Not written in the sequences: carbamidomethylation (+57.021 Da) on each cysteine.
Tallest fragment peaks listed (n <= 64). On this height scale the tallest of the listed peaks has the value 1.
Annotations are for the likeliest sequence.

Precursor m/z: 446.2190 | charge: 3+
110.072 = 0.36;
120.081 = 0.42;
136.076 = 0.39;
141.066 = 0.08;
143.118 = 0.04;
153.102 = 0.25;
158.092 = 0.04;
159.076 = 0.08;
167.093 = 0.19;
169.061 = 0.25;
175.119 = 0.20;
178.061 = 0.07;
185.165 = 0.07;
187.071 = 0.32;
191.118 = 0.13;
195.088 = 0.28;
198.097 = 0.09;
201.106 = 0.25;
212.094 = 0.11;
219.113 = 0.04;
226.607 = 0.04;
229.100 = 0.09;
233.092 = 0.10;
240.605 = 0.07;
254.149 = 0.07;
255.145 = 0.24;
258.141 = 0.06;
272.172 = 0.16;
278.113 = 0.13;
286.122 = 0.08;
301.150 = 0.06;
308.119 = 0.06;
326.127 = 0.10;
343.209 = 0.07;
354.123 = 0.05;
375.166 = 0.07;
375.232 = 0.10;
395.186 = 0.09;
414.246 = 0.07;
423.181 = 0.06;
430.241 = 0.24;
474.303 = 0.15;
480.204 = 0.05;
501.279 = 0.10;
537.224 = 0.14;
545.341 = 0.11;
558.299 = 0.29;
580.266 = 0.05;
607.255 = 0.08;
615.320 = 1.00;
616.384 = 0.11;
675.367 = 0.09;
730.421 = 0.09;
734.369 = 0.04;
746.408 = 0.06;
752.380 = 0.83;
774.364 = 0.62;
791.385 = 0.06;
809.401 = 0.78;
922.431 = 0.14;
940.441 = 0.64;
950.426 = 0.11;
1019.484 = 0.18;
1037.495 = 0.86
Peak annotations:
175.119 → y1 +R
272.172 → y2 +P
343.209 → y3 +A
430.241 → y4 +S
501.279 → y5 +A
558.299 → y6 +G
615.320 → y7 +G
752.380 → y8 +H
809.401 → y9 +G
940.441 → y10 +M
1037.495 → y11 +P
187.071 → b2 +EG
158.092 → y1-NH3
255.145 → y2-NH3
734.369 → y8-H2O
791.385 → y9-H2O
922.431 → y10-H2O
1019.484 → y11-H2O
169.061 → b2-H2O
159.076 → a2
167.093 → int. GH-CO
195.088 → int. GH
201.106 → int. PM-CO
229.100 → int. PM
286.122 → int. PMG
326.127 → int. MGH
423.181 → int. PMGH
480.204 → int. PMGHG
537.224 → int. PMGHGG
110.072 → H immonium
Best match: EGLPMGHGGASAPR
Confidence in the match: 0.99
Calculated monoisotopic mass: 1335.6354 Da; Bond coverage: 12 of 13; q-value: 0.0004; Species: Spodoptera frugiperda

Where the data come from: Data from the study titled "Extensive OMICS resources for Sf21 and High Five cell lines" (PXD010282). Organisms in this study: Spodoptera frugiperda and Trichoplusia ni. Recorded for this sample: strain: Sf21; material: cells; extract: tryptic peptides, high pH reversed-phase prefractionated; method: MaxQuant Andromeda peak list, HCD FTMS. The sample was digested using trypsin. The peak lists were processed by MaxQuant, which moves fragments of known charge to their 1+ m/z.